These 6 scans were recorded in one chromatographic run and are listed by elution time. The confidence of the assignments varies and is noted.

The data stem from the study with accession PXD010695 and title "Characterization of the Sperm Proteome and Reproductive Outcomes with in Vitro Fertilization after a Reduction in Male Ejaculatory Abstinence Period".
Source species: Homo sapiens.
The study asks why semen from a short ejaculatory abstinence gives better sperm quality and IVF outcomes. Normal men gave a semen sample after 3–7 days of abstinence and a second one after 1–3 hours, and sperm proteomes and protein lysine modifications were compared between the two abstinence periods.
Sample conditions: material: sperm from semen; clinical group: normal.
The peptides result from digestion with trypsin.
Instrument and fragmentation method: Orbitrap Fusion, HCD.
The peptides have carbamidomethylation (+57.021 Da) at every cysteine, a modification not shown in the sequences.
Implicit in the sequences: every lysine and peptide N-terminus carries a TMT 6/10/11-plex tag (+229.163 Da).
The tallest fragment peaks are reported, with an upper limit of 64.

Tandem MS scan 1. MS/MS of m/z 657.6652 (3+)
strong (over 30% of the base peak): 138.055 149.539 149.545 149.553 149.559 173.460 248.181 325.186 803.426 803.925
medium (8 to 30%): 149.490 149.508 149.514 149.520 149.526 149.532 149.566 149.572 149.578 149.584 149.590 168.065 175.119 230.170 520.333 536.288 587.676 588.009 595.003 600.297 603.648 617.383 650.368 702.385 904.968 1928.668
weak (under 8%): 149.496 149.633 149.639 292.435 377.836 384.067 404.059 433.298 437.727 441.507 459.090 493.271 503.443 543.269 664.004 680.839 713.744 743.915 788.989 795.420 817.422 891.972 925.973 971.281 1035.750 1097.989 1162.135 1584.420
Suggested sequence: no reliable match

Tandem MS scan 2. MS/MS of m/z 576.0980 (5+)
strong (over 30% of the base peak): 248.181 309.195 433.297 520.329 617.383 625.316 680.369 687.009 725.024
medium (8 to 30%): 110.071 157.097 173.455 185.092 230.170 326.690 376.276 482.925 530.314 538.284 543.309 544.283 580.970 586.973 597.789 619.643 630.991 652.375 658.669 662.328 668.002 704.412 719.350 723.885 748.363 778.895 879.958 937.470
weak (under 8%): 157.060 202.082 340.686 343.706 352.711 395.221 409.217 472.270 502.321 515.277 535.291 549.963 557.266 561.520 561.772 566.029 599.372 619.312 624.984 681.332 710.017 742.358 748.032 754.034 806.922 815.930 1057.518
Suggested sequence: no confident match

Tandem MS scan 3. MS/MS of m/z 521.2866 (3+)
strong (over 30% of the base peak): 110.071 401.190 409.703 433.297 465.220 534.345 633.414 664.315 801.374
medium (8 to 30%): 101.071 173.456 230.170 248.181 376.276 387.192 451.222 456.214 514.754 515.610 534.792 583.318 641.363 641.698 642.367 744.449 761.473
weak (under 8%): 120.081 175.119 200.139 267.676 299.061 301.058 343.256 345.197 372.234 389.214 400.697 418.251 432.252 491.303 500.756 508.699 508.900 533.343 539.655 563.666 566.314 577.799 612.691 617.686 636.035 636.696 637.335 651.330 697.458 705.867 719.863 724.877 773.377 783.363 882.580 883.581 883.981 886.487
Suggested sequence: unidentified

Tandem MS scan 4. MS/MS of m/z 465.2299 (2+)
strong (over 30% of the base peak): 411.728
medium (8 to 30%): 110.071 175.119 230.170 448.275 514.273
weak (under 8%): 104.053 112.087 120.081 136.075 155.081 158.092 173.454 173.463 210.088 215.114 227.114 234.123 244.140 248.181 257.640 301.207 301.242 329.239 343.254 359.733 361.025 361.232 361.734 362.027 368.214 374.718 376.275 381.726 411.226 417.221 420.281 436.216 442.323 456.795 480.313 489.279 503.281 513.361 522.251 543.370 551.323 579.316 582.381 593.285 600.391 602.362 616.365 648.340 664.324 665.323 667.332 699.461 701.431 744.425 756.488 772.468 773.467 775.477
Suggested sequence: none found
Some peaks fit a peptide that may have been co-isolated: VIASVGR, 2+, precursor 465.80. Ions: y1 175.119, b2 442.323, y5 489.279, b3 513.361, b4 600.391, y6 602.362, b5 699.461

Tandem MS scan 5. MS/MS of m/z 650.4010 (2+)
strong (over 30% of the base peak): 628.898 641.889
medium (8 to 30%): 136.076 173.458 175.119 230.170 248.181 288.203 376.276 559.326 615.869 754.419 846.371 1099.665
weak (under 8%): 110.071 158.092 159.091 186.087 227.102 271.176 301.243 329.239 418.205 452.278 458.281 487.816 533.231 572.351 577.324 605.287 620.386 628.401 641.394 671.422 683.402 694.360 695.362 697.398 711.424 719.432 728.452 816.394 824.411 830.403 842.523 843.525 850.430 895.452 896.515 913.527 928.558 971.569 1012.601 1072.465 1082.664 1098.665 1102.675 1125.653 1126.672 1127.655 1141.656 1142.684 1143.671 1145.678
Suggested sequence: no confident match

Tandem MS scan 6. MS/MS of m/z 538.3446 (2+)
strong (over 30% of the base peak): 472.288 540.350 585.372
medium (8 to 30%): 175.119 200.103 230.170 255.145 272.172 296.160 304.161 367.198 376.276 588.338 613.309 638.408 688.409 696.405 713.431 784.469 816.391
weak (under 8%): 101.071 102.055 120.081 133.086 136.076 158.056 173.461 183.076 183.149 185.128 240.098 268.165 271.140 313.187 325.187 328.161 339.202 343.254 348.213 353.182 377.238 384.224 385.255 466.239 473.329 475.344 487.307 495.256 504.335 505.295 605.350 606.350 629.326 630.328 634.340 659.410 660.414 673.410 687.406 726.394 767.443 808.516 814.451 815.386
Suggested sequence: not identified